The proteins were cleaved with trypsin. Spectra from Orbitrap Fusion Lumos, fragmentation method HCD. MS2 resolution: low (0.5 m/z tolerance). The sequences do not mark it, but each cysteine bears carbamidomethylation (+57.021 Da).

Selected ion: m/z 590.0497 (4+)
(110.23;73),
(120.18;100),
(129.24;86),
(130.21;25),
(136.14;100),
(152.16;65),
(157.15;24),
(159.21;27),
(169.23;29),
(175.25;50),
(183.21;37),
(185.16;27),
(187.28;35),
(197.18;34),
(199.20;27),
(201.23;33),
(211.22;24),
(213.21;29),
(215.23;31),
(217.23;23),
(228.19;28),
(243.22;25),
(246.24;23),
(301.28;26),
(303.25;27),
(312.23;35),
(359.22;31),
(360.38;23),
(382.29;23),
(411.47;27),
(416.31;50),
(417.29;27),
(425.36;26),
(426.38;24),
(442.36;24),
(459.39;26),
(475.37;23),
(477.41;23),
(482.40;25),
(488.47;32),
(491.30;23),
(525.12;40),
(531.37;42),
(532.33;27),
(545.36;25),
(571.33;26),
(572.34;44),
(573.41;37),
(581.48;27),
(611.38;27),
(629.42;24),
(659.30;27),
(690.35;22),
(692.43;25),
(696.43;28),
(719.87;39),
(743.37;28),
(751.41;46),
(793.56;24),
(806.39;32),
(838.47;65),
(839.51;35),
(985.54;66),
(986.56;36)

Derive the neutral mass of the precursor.
It is 2356.170 Da, since (m/z − 1.00728) × 4 gives that value.

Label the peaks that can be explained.
175.25 y1, 303.25 y2, 152.16 y2++, 416.31 y3, 531.37 y4, 751.41 y6, 838.47 y7, 985.54 y8, 719.87 y12++, 793.56 y13++, 629.42 y15+++, 228.19 b2, 359.22 b3, 157.15 y1-H2O, 211.22 b2-NH3, 110.23 imm. H, 120.18 imm. F, 136.14 imm. Y, 839.51 y7 M+1, 986.56 y8 M+1

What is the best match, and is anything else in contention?
#1 LNMLHYFPDKLFSGYDIQR - near certain, 99%